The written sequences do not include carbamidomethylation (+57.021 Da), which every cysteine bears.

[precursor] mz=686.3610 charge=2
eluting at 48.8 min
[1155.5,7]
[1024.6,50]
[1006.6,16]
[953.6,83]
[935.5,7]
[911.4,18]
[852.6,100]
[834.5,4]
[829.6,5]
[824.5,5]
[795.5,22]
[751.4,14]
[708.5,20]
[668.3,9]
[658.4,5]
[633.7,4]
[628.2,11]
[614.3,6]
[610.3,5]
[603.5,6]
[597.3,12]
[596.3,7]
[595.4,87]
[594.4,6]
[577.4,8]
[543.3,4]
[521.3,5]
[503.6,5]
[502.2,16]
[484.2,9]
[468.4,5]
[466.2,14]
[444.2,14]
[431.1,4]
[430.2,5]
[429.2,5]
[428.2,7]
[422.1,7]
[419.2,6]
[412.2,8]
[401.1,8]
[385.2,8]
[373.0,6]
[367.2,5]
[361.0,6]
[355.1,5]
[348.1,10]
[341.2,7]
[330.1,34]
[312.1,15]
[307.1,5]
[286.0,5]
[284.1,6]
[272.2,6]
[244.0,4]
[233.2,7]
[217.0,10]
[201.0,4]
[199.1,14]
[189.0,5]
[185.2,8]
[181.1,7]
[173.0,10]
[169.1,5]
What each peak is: 185.2 = y1 +R[Label:13C(6)15N(4)], 284.1 = y2 +V, 385.2 = y3 +T, 595.4 = y5 +PI, 708.5 = y6 +I, 795.5 = y7 +S, 852.6 = y8 +G, 953.6 = y9 +T, 1024.6 = y10 +A, 217.0 = b2 +ES, 348.1 = b3 +M, 419.2 = b4 +A, 367.2 = y3-H2O, 834.5 = y8-H2O, 935.5 = y9-H2O, 1006.6 = y10-H2O, 199.1 = b2-H2O, 330.1 = b3-H2O, 401.1 = b4-H2O, 502.2 = b5-H2O, 189.0 = a2, 577.4 = y5-H2O or b6, 596.3 = y5+i
Proposed peptide: ESMATGSIPITVR[Label:13C(6)15N(4)]
P(correct): 99%
Could also be: n/a
PTMs: a heavy SILAC label on R13 | Chemical formula: C51[13C]6H100N12[15N]4O20S | Calculated mass: 1370.7103 Da | Explained intensity: 64% | Bond coverage: 10 of 12 | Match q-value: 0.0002 | Organism: Homo sapiens | Neutral mass: 1370.707 Da | Residues the ladder does not order: E1-S2, P9-I10

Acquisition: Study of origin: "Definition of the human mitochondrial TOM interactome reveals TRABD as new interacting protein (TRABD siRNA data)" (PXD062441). Organism of origin: Homo sapiens. Digestion protease: trypsin. Tandem mass spectra were obtained on Orbitrap Ascend by means of HCD fragmentation. Fragment m/z values are accurate only to about 0.5.